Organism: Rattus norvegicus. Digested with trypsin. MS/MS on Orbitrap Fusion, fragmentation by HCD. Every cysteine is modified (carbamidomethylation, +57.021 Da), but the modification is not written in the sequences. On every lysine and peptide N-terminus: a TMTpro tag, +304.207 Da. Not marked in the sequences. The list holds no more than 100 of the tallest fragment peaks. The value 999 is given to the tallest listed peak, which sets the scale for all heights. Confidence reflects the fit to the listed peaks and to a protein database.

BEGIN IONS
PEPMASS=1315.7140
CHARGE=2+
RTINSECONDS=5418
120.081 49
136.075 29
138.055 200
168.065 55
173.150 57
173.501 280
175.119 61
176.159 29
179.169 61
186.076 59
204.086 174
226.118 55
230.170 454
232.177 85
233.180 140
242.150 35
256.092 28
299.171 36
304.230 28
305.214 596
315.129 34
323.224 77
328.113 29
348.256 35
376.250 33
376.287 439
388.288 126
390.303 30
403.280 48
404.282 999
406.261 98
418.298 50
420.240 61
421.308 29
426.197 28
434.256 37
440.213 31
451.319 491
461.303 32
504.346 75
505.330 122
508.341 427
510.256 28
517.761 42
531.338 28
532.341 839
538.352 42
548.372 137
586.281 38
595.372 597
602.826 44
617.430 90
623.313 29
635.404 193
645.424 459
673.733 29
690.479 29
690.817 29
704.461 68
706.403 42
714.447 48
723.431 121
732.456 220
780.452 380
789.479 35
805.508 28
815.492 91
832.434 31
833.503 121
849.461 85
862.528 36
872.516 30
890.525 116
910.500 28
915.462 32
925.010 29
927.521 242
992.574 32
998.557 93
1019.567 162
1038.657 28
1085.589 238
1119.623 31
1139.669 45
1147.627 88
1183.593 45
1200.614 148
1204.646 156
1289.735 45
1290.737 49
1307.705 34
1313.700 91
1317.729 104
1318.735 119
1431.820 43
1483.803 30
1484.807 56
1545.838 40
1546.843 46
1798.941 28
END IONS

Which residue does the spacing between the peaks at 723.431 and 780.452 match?
The distance between the peaks is 57.021, which fits the residue mass of glycine (G), 57.021.

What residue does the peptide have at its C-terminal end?
Lysine (K).

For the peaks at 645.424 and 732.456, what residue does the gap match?
The difference is 87.032, which corresponds to serine (S), residue mass 87.032.

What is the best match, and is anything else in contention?
1. VQLSTGEQGIIDSAFGQSGK - 0.99

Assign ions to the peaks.
120.08,immonium F
242.15,int(QL)
299.17,int(QGI)
305.21,whole tag
315.13,int(GEQ)
376.29,a1
404.28,b1
451.32,y1
504.35,a2
508.34,y2
532.34,b2
595.37,y3
617.43,a3
645.42,b3
704.46,a4
706.40,y4-NH3
714.45,b4-H2O
723.43,y4
732.46,b4
780.45,y5
805.51,a5
815.49,b5-H2O
833.50,b5
862.53,a6
872.52,b6-H2O
890.53,b6
910.50,y6-NH3
927.52,y6
998.56,y7
1019.57,b7
1085.59,y8
1147.63,b8
1183.59,y9-NH3
1200.61,y9
1204.65,b9
1289.74,a10
1290.74,a10 isotope
1313.70,y10
1317.73,b10
1318.74,b10 isotope
1483.80,y12
1545.84,b12
1546.84,b12 isotope

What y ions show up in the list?
y1, y2, y3, y4, y5, y6, y7, y8, y9, y10 and y12.

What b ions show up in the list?
b1, b2, b3, b4, b5, b6, b7, b8, b9, b10 and b12.

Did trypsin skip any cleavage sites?
No, none.

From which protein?
Selenocysteine-specific elongation factor (Eefsec, A0A8I6AN39), residues 495 to 514.